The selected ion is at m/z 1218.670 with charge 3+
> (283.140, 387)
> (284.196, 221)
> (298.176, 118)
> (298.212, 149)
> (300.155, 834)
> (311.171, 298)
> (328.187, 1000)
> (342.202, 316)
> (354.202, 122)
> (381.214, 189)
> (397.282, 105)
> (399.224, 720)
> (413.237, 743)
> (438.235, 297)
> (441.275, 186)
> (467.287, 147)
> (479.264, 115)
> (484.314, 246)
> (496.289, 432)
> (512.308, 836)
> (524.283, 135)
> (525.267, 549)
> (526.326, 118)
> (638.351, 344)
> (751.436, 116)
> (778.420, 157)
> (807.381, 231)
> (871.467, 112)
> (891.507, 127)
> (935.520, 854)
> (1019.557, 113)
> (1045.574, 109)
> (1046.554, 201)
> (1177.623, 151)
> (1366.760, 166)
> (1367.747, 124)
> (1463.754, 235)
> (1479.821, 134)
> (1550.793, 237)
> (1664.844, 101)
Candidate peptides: unassigned

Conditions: Protease used: trypsin. MS/MS fragmentation: HCD.